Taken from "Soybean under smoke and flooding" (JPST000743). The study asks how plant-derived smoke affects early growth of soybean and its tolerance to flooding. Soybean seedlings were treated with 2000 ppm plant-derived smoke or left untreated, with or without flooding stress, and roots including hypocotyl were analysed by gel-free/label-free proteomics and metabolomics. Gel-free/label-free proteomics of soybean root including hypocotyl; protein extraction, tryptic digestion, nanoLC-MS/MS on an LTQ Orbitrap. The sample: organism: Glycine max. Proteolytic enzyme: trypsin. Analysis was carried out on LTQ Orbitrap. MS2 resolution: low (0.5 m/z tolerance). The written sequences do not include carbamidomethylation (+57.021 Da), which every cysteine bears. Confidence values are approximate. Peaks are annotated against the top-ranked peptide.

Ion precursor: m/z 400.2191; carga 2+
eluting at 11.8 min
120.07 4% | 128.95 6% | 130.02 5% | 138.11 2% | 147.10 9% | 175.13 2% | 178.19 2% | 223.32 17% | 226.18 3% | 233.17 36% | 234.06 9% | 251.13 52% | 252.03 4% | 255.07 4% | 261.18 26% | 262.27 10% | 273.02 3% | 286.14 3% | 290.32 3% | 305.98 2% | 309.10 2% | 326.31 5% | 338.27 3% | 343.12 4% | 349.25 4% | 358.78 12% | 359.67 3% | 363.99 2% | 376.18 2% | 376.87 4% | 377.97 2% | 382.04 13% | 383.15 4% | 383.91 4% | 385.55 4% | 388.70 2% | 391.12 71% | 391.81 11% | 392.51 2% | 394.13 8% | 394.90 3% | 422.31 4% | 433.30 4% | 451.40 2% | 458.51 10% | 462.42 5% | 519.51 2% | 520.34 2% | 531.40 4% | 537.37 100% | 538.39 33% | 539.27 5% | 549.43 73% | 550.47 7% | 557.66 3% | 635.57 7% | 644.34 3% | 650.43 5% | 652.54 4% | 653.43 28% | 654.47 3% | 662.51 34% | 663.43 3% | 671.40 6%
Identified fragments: 147.10 y1, 223.32 a2, 233.17 b2-H2O, 251.13 b2, 262.27 y2, 338.27 b3, 349.25 y3, 391.12 precursor-H2O 2+, 433.30 b4-H2O, 451.40 b4, 462.42 y4, 531.40 y5-H2O, 549.43 y5, 550.47 y5 isotope, 653.43 b6, 654.47 b6 isotope, 662.51 y6, 663.43 y6 isotope
Proposed peptides:
  HLSLSDK	0.99
Calculated mass: 798.4236 Da
Matched intensity: 51%
Backbone bonds with an ion: 6 of 6